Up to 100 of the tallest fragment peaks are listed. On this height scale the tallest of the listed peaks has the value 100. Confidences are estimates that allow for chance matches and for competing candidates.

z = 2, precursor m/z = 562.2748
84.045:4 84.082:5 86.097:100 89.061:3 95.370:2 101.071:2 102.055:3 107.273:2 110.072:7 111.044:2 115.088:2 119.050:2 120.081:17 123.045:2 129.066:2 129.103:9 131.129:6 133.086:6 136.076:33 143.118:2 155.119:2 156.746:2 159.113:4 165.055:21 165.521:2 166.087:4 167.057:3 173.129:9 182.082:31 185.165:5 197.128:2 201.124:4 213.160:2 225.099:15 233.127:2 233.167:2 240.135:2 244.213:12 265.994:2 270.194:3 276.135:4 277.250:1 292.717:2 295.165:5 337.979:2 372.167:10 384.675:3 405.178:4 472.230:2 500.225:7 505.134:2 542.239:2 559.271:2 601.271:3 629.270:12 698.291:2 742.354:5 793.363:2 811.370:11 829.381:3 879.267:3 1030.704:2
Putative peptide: SHFQELSIY, probability 99%
Modifications: none; Elemental formula: C52H74N12O16; Calculated mass: 1122.5346 Da; Cleavages seen: 7 of 8; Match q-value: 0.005; From protein: Double-stranded RNA-specific adenosine deaminase (ADAR, P55265); Position in protein: 128-136; Species: Homo sapiens
Fragment matches:
- 182.082: y(1)
- 295.165: y(2)
- 225.099: b(2)
- 372.167: b(3)
- 500.225: b(4)
- 629.270: b(5)
- 742.354: b(6)
- 829.381: b(7)
- 811.370: b(7)-H2O
- 472.230: a(4)
- 601.271: a(5)
- 173.129: LS-CO internal
- 201.124: LS internal
- 276.135: FQ internal
- 405.178: FQE internal
- 542.239: HFQE internal
- 84.045: imm. E-H2O
- 86.097: imm. L/I
- 101.071: imm. Q
- 102.055: imm. E
- 110.072: imm. H
- 120.081: imm. F
- 136.076: imm. Y

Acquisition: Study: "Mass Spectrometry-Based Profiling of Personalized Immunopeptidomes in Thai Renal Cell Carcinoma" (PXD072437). Biological source: Homo sapiens. Recorded for this sample: material: kidney tumour tissue; clinical group: renal cell carcinoma; extract: HLA class I immunopeptides (W6/32 immunoprecipitation); fraction: 4. Measurement was carried out with no protease digestion. Data were collected on Q Exactive HF.